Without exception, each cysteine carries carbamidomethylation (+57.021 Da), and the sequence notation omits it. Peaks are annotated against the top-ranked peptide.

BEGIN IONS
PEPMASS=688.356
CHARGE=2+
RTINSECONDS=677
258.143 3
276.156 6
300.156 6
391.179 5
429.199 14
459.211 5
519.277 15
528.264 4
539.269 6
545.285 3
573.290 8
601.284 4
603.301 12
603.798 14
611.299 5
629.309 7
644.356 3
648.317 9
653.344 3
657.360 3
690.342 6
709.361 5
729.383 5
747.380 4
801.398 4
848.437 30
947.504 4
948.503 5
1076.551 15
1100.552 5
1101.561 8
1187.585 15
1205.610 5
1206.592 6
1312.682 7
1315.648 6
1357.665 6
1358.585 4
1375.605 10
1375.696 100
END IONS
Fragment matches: 276.156 y2 +EK | 391.179 y3 +N[+0.9840] | 519.277 y4 +K | 648.317 y5 +E | 747.380 y6 +V | 848.437 y7 +T | 947.504 y8 +V | 1076.551 y9 +E | 1205.610 y10 +E | 603.301 y10++ | 300.156 b3 +AVE | 429.199 b4 +E | 528.264 b5 +V | 629.309 b6 +T | 1100.552 b10 | 258.143 y2-H2O | 729.383 y6-H2O | 1187.585 y10-H2O | 611.299 b6-H2O | 1375.696 parent | 459.211 EEVT internal | 603.798 y10++ iso1
Proposed sequence: AVEEVTVEKN[+0.9840]EK
Est. probability: 0.99
Calculated monoisotopic mass: 1374.6878 Da | Matched intensity: 75% | Bonds covered: 9 of 11 | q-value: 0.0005 | From protein: Tight junction protein 1 (Tjp1, P39447) | Residues: 366-377 | Observed mass: 1374.697 Da | Residues the ladder does not order: A1-V2, E11-K12

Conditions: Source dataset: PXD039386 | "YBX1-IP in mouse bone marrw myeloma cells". The origin of the sample is Mus musculus. Sample conditions: material: bone marrow myeloma cells; treatment: immunoprecipitation with anti-YBX1 antibody; extract: YBX1 immunoprecipitate, in-gel trypsin digest. The digesting enzyme was trypsin. Instrument: Q Exactive HF (fragmentation by CID).